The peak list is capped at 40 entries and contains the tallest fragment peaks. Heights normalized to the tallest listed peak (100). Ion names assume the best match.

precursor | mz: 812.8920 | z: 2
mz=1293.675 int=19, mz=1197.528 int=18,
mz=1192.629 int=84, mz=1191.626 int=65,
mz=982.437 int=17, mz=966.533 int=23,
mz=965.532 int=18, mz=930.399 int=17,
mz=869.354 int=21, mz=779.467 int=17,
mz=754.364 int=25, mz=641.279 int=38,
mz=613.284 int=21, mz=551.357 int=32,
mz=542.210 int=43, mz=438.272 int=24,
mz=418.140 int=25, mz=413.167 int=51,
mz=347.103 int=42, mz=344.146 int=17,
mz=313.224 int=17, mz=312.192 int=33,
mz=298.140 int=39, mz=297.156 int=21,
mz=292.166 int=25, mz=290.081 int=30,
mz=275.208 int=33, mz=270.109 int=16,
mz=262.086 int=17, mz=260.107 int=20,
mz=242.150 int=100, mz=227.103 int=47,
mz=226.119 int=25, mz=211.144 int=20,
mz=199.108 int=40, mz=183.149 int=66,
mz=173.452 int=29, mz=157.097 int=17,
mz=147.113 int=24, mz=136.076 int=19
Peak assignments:
ion	m/z
y1 +K	147.113
y7	869.354
y8 +I	982.437
y10 +NT	1197.528
b2 +GV	157.097
b3-H2O	226.119
b4-H2O	297.156
imm. Y	136.076
Shortlist:
- GVSALNTIEDDYAEK [90%]
PTMs: none; Formula: C69H109N17O28; Error: +4.1 ppm; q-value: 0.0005; Measured neutral mass: 1623.769 Da; Order not fixed by the main ion series: G1-V2, S3-L5, N6-T7, E9-E14

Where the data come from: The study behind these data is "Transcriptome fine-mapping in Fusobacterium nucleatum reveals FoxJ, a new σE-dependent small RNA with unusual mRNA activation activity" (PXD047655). The origin of the sample is Fusobacterium nucleatum subsp. nucleatum ATCC 23726. Recorded for this sample: strain: ATCC 23726; material: cells; genome: NZ_CP028109.1. Digested with trypsin. For these measurements the instrument was Orbitrap Fusion and fragmentation was done by HCD.